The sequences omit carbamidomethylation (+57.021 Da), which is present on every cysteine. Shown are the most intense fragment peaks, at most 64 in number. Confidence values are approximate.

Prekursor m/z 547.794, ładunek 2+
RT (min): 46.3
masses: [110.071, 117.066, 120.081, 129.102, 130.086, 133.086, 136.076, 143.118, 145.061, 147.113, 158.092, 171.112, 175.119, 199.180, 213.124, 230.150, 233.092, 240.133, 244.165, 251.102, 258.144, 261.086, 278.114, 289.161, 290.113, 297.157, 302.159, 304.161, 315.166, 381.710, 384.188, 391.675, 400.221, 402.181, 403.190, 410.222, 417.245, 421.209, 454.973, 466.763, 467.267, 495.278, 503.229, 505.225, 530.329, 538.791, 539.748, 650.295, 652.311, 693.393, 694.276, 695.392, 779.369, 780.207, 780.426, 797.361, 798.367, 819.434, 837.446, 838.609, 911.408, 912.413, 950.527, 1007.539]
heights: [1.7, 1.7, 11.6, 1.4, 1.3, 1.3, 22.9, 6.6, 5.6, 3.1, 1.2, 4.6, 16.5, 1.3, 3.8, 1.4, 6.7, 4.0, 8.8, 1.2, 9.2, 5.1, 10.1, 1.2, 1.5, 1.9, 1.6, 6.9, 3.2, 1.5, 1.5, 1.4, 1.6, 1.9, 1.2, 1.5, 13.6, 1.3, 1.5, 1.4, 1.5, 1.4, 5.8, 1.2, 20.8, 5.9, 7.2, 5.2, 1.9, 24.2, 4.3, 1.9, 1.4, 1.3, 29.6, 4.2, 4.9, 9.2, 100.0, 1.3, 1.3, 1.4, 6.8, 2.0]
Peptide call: SGLGSYLLER
Reliability: confident, 99%
Formula: C48H79N13O16
Theoretical neutral mass: 1093.5768 Da
Backbone bonds with an ion: 8 of 9
Measured neutral mass: 1093.573 Da
Residues whose order the peaks leave open: S1-G2
Fragment annotation: 117.066 (a2+) | 136.076 (imm Y) | 143.118 (int. GL-CO) | 145.061 (b2+) | 158.092 (y1-NH3+) | 171.112 (int. GL) | 175.119 (y1+) | 230.150 (a3+) | 233.092 (int. SY-H2O) | 240.133 (b3-H2O+) | 251.102 (int. SY) | 258.144 (b3+) | 297.157 (b4-H2O+) | 304.161 (y2+) | 315.166 (b4+) | 381.710 (y6-H2O++) | 384.188 (b5-H2O+) | 400.221 (y3-NH3+) | 410.222 (y7-H2O++) | 417.245 (y3+) | 421.209 (int. LGSY) | 466.763 (y8-H2O++) | 467.267 (y8-H2O++ M+1) | 495.278 (y9-H2O++) | 530.329 (y4+) | 538.791 (parent-H2O++) | 693.393 (y5+) | 780.426 (y6+) | 819.434 (y7-H2O+) | 837.446 (y7+) | 950.527 (y8+)

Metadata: The analysed material came from Homo sapiens. MS2 fragmentation method: HCD.